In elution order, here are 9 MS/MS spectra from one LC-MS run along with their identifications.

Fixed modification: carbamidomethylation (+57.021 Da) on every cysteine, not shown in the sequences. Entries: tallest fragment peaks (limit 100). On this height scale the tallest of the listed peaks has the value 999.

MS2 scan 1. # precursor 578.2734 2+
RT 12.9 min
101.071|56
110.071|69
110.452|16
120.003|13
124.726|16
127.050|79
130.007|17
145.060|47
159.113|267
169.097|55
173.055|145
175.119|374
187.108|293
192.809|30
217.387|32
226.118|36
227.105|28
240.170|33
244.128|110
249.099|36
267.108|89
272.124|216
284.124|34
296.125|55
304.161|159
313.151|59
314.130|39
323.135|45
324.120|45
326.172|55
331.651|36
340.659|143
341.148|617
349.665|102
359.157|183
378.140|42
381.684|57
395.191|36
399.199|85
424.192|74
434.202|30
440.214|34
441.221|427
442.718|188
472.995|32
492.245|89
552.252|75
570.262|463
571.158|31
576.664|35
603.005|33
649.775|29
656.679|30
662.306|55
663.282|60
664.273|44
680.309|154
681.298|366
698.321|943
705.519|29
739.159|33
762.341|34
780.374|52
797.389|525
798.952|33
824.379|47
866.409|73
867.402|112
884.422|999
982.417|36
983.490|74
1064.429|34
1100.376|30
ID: GDVSVQEHER
Confidence in the match: 0.99
Other possibilities: -
Molecular formula: C46H74N16O19
Identified fragments:
y7: 884.422
y5: 698.321
b4-H2O: 341.148
y6: 797.389
y4: 570.262
y3: 441.221
y1: 175.119
y5-NH3: 681.298
int(VS): 187.108
int(VS-CO): 159.113
b3: 272.124
y7^2: 442.718
b4: 359.157
y2: 304.161
y5-H2O: 680.309
b2: 173.055
y5-H2O^2: 340.659
y7-NH3: 867.402
a3: 244.128
y5^2: 349.665
int(EH): 267.108
y8^2: 492.245
y6^2: 399.199
y4-H2O: 552.252
y8: 983.490
y3-NH3: 424.192
y7-H2O: 866.409
immonium H: 110.071
immonium Q: 101.071
int(VS-H2O): 169.097
a2: 145.060
int(EH-H2O): 249.099
b5-H2O: 440.214
y7-NH3^2: 434.202

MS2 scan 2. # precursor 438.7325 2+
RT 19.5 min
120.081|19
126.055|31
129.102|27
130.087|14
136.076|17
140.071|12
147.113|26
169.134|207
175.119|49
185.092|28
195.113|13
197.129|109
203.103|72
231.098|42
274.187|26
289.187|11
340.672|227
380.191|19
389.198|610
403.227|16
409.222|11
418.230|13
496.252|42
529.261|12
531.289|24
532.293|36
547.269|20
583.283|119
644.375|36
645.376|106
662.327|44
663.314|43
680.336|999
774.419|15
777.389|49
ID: VPPSSFSR
Confidence in the match: 0.99
Other possibilities: -
Molecular formula: C39H61N11O12
Identified fragments:
y6: 680.336
y7^2: 389.198
y6^2: 340.672
a2: 169.134
y5: 583.283
b2: 197.129
y7: 777.389
y1: 175.119
y6-H2O: 662.327
y6-NH3: 663.314
y4: 496.252
int(PS): 185.092
y7-H2O^2: 380.191
immonium F: 120.081
int(PP): 195.113
y3: 409.222

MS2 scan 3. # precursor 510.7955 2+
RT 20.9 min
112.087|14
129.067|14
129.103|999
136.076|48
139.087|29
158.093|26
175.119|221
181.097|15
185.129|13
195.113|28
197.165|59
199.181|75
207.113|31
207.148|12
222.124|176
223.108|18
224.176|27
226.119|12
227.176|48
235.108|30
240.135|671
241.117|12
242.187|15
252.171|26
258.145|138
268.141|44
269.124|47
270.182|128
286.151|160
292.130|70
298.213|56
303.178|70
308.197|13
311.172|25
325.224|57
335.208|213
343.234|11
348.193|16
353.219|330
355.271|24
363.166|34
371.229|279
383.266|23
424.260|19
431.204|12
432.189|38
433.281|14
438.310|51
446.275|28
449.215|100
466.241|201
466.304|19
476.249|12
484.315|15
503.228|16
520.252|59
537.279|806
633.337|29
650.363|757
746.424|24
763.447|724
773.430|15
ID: EKLIAYQR
Confidence in the match: 0.99
Other possibilities: -
Molecular formula: C46H77N13O13
Identified fragments:
y4: 537.279
y5: 650.363
y6: 763.447
b2-H2O: 240.135
b3-H2O: 353.219
b3: 371.229
y1: 175.119
y3: 466.241
y2-NH3: 286.151
b2: 258.145
y3-NH3: 449.215
int(LI-CO): 199.181
int(YQ): 292.130
y2: 303.178
y4-NH3: 520.252
int(LIA): 298.213
int(LI): 227.176
immonium Y: 136.076
int(AYQ): 363.166
int(AY-CO): 207.113
int(AY): 235.108
y5-NH3: 633.337
y7^2: 446.275
y1-NH3: 158.093
y6-NH3: 746.424
int(KLI): 355.271
b4-H2O: 466.304
int(IAY): 348.193
int(KL): 242.187
b4: 484.315
immonium R-NH3: 112.087
int(IA): 185.129
int(IAYQ): 476.249
b2-NH3: 241.117
a3: 343.234

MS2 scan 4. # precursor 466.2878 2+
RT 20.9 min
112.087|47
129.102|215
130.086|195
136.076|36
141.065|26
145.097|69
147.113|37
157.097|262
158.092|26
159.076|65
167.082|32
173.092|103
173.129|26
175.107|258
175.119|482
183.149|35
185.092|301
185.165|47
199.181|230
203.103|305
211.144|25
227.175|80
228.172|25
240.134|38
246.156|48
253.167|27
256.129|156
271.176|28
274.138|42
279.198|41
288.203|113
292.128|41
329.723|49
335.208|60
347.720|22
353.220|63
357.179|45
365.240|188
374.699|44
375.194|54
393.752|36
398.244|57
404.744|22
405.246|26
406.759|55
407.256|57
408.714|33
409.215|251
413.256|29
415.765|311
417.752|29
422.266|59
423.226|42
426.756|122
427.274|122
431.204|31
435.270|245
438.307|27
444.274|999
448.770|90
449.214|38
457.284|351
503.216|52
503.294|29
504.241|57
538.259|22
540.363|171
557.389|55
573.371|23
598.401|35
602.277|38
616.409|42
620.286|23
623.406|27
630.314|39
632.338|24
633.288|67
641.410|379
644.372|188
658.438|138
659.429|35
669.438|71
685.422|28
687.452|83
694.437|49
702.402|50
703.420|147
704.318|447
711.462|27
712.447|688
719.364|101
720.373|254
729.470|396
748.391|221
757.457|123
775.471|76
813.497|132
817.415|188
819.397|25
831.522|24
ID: TTATLRIR
Confidence in the match: 0.99
Other possibilities: -
Molecular formula: C39H74N14O12
Identified fragments:
y6-NH3: 712.447
y1: 175.119
y6: 729.470
y5-NH3: 641.410
precursor-H2O^2: 457.284
y7^2: 415.765
b2: 203.103
b2-H2O: 185.092
a2: 175.107
b6: 644.372
y6^2: 365.240
y4-NH3: 540.363
b3-H2O: 256.129
y5: 658.438
y7-NH3: 813.497
b7: 757.457
y3-NH3: 427.274
y2: 288.203
int(TA): 173.092
int(TA-CO): 145.097
y4: 557.389
y7-H2O^2: 406.759
y5^2: 329.723
immonium R-NH3: 112.087
b4-H2O: 357.179
b3: 274.138
y4^2: 279.198
y2-NH3: 271.176
y6-H2O: 711.462
y1-NH3: 158.092

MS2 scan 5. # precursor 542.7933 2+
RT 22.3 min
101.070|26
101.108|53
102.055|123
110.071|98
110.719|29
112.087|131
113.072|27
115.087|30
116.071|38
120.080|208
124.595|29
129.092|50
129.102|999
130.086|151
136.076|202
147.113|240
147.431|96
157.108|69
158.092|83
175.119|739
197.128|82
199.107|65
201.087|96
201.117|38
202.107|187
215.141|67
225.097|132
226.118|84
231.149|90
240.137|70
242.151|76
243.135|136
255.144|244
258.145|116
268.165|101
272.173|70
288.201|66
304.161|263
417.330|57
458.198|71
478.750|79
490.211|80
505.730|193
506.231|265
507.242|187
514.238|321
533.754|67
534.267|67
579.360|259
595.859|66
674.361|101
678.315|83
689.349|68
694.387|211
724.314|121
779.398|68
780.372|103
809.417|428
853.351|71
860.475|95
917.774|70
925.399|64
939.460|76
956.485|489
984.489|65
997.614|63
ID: KFDDKYLR
Confidence in the match: 0.99
Other possibilities: -
Molecular formula: C50H77N13O14
Identified fragments:
y1: 175.119
y7: 956.485
y6: 809.417
b4: 506.231
y4: 579.360
y5: 694.387
immonium F: 120.080
immonium Y: 136.076
immonium R-NH3: 112.087
y1-NH3: 158.092
y7^2: 478.750
y7-NH3: 939.460
y1-H2O: 157.108
y2: 288.201
a1: 101.108

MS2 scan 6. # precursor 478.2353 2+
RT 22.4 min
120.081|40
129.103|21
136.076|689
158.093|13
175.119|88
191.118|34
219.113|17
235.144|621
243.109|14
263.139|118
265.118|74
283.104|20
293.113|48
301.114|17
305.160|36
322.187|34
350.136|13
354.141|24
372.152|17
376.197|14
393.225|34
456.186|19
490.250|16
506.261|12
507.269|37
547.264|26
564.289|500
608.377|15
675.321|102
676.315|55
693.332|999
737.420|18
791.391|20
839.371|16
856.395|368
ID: VYEGNAFR
Confidence in the match: 0.99
Other possibilities: -
Molecular formula: C43H62N12O13
Identified fragments:
y6: 693.332
immonium Y: 136.076
a2: 235.144
y5: 564.289
y7: 856.395
b2: 263.139
y6-H2O: 675.321
y1: 175.119
int(YE-CO): 265.118
int(YE): 293.113
immonium F: 120.081
y4: 507.269
y2-NH3: 305.160
y3: 393.225
int(AF-CO): 191.118
y2: 322.187
y5-NH3: 547.264
int(EGN-H2O): 283.104
int(EGNA): 372.152
int(AF): 219.113
int(EGN): 301.114
y7-NH3: 839.371
y3-NH3: 376.197
int(GNA): 243.109
int(YEG): 350.136
y1-NH3: 158.093

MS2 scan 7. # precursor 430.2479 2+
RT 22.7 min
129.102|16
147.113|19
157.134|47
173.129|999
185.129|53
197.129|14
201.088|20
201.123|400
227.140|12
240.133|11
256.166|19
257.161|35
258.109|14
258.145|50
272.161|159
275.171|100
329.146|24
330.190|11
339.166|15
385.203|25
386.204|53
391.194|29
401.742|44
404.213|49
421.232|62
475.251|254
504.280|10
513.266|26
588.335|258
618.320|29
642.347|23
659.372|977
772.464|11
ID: SLALAEQK
Confidence in the match: 0.99
Other possibilities: -
Molecular formula: C37H66N10O13
Identified fragments:
a2: 173.129
y6: 659.372
b2: 201.123
y5: 588.335
y4: 475.251
b3: 272.161
y2: 275.171
int(LA): 185.129
y3-H2O: 386.204
y2-NH3: 258.145
y3: 404.213
int(LA-CO): 157.134
y2-H2O: 257.161
int(AEQ): 329.146
y6-NH3: 642.347
int(AE): 201.088
int(ALA): 256.166
y1: 147.113
y1-H2O: 129.102
int(EQ): 258.109
y6^2: 330.190
y7: 772.464

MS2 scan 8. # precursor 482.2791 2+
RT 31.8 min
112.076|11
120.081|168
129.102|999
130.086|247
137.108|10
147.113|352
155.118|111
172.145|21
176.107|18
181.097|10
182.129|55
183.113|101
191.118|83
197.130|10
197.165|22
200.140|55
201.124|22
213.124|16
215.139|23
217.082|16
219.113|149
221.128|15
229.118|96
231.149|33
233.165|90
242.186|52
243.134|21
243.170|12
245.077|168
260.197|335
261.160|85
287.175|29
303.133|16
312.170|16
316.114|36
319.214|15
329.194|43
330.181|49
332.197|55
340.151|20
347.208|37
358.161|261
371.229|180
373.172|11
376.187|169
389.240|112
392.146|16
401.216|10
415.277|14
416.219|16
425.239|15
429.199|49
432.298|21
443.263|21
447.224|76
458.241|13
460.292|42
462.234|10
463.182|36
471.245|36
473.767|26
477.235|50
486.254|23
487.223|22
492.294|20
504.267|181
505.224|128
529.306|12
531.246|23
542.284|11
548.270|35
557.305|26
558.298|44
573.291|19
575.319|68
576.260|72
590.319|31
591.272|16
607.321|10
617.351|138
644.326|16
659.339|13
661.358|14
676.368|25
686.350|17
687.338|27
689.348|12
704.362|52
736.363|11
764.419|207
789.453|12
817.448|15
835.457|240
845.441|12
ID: KAFLDELK
Confidence in the match: 0.99
Other possibilities: -
Molecular formula: C45H74N10O13
Identified fragments:
y1-H2O: 129.102
y1: 147.113
y2: 260.197
int(LDE): 358.161
y1-NH3: 130.086
y7: 835.457
y6: 764.419
y4: 504.267
y3-H2O: 371.229
int(FLD): 376.187
immonium F: 120.081
int(DE): 245.077
int(AF): 219.113
y5: 617.351
y3: 389.240
b2-NH3: 183.113
int(LD): 229.118
int(FL-CO): 233.165
int(FL): 261.160
int(AF-CO): 191.118
int(AFLD): 447.224
b5: 575.319
b2: 200.140
b2-H2O: 182.129
int(AFL): 332.197
y2-H2O: 242.186
b6: 704.362
b3-NH3: 330.181
b5-NH3: 558.298
b3-H2O: 329.194
b4: 460.292
b3: 347.208
int(LDEL): 471.245
b6-NH3: 687.338
b5-H2O: 557.305
precursor-NH3^2: 473.767
a6: 676.368
y4-H2O: 486.254
int(EL-CO): 215.139
int(LD-CO): 201.124
int(EL): 243.134
b4-NH3: 443.263
a4: 432.298
a2: 172.145
int(LDE-H2O): 340.151
b6-H2O: 686.350
int(DE-CO): 217.082
b7: 817.448
a3: 319.214
a7: 789.453
y2-NH3: 243.170

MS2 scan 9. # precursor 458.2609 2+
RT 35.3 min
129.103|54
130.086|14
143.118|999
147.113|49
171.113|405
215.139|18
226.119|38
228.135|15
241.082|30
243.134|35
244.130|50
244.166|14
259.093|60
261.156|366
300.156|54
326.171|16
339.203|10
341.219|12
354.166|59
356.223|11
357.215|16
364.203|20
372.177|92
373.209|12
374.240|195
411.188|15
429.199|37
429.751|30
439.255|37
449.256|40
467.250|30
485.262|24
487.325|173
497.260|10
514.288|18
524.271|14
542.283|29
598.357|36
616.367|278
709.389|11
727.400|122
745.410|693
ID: GLEELINK
Confidence in the match: 0.99
Other possibilities: -
Molecular formula: C40H70N10O14
Identified fragments:
a2: 143.118
y6: 745.410
b2: 171.113
y2: 261.156
y5: 616.367
y3: 374.240
y4: 487.325
y6-H2O: 727.400
int(LEE): 372.177
int(EE): 259.093
int(LEE-H2O): 354.166
y1-H2O: 129.103
b3: 300.156
y2-NH3: 244.130
y1: 147.113
precursor-H2O^2: 449.256
b4: 429.199
y5-H2O: 598.357
int(LE): 243.134
int(EE-H2O): 241.082
y7^2: 429.751
b5: 542.283
int(LEEL): 485.262
y6-H2O^2: 364.203
int(LE-CO): 215.139
a5: 514.288
y3-NH3: 357.215
int(IN): 228.135
b4-H2O: 411.188
y1-NH3: 130.086
b5-H2O: 524.271
y4^2: 244.166
y6^2: 373.209
int(LIN): 341.219

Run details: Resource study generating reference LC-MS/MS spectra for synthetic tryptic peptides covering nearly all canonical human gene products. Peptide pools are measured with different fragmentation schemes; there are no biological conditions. Sample conditions: run type: standard. Fragmentation mode: HCD. The peptides are synthetic standards.